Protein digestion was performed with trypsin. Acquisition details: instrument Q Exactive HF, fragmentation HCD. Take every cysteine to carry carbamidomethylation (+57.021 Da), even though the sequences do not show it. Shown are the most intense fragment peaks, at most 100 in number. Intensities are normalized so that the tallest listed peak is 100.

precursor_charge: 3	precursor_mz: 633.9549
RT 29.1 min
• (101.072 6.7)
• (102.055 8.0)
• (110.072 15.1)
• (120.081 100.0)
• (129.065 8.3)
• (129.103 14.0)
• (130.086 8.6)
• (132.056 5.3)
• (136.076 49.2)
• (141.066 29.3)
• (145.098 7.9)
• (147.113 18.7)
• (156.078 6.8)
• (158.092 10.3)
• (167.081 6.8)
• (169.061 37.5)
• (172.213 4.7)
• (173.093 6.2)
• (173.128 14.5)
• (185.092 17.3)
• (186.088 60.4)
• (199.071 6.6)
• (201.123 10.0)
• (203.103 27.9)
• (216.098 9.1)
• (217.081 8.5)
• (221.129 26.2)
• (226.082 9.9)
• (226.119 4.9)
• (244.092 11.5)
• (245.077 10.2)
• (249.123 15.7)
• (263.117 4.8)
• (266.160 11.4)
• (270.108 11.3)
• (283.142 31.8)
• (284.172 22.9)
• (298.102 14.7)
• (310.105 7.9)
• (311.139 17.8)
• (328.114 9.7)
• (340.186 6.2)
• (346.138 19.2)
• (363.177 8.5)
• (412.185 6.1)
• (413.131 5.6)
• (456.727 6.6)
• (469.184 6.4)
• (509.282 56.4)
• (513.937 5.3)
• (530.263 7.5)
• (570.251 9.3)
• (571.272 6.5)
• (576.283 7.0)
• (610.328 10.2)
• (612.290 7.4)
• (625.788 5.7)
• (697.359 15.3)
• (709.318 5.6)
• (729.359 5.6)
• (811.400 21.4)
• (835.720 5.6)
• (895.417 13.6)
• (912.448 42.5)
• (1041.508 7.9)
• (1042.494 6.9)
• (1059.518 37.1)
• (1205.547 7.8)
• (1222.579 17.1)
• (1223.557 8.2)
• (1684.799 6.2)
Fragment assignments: y1 +K = 147.113; y2 +H = 284.172; y4 +PQ = 509.282; y5 +T = 610.328; y6 +S = 697.359; y7 +N = 811.400; y8 +T = 912.448; y8^2 = 456.727; y9 +F = 1059.518; y9^2 = 530.263; y10 +Y = 1222.579; b2 +AN = 186.088; y1-H2O = 129.103; y1-NH3 = 130.086; y2-H2O = 266.160; y8-NH3 = 895.417; y9-H2O = 1041.508; y9-NH3 = 1042.494; y10-NH3 = 1205.547; b2-NH3 = 169.061; b3-NH3 = 298.102; b4-NH3 = 413.131; a2 = 158.092; internal-DT-H2O = 199.071; internal-TN = 216.098; internal-DT = 217.081; internal-TF-CO = 221.129; internal-NE-H2O = 226.082; internal-PQ = 226.119; internal-NE = 244.092; internal-ED = 245.077; internal-TF = 249.123; internal-FY-CO = 283.142; internal-FY = 311.139; internal-PQH = 363.177; internal-TFY = 412.185; imm Q = 101.072; imm E = 102.055; imm H = 110.072; imm F = 120.081; imm Y = 136.076
Peptide: ANEDTFYFTNSTPQHK (confident)
Modified residues: none | Chemical formula: C84H118N22O29 | Calculated mass: 1898.8435 Da | Intensity explained: 74% | Backbone bonds with an ion: 10 of 15 | Order taken from the database: A1-N2, E3-F6, P13-Q14